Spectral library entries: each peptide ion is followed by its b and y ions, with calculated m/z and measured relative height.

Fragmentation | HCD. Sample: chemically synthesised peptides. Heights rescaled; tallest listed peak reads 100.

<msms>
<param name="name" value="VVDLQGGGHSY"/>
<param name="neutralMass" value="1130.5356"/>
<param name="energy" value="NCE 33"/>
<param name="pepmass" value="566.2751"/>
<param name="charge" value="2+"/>
<mzs>182.081 199.144 314.171 406.172 427.255 463.194 520.215 577.237 705.295 818.379 933.406 1032.474</mzs>
<intensities>34 57 84 20 6 9 11 76 22 26 100 16</intensities>
<assignment>"y1" "b2" "b3" "y3" "b4" "y4" "y5" "y6" "y7" "y8" "y9" "y10"</assignment>
</msms>

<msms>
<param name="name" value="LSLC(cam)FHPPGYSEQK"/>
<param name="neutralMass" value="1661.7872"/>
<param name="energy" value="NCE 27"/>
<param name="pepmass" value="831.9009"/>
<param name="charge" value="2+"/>
<mzs>147.113 201.123 275.171 474.238 491.246 521.751 621.307 654.309 675.301 694.819 711.331 731.843 758.365 775.359 808.384 855.418 905.436 1009.492 1042.495 1172.556 1189.564 1259.588 1349.594 1388.630 1516.689</mzs>
<intensities>10 4 8 6 4 2 2 3 10 2 82 14 50 15 12 4 100 4 12 6 7 4 3 10 7</intensities>
<assignment>"y1" "b2" "y2" "b4" "y4" "y9^2" "b5" "y5" "y11^2" "b12^2" "y6" "y12^2" "b6" "y13^2" "y7" "b7" "y8" "b9" "y9" "b10" "y10" "b11" "y11" "b12" "b13"</assignment>
</msms>

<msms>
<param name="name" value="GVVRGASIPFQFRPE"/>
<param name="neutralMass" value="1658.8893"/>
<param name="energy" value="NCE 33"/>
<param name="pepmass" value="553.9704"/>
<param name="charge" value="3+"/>
<mzs>148.060 157.097 245.113 338.674 401.214 412.208 412.267 419.251 460.735 540.325 548.283 627.357 676.341 702.873 708.399 740.441 752.407 823.410 920.462 984.562</mzs>
<intensities>3 1 8 3 8 2 3 5 60 4 46 65 78 1 5 100 2 56 57 4</intensities>
<assignment>"y1" "b2" "y2" "y5^2" "y3" "y6^2" "b4" "b9^2" "y7^2" "b6" "y4" "b7" "y5" "y12^2" "b13^2" "b8" "y13^2" "y6" "y7" "b10"</assignment>
</msms>

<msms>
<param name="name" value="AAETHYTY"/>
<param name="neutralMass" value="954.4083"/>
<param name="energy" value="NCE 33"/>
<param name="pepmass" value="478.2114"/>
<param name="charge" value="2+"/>
<mzs>143.081 182.081 255.619 272.124 283.129 337.151 373.172 446.192 510.231 583.251 673.294 774.342</mzs>
<intensities>7 100 2 2 21 3 3 6 33 37 46 13</intensities>
<assignment>"b2" "y1" "b5^2" "b3" "y2" "b6^2" "b4" "y3" "b5" "y4" "b6" "b7"</assignment>
</msms>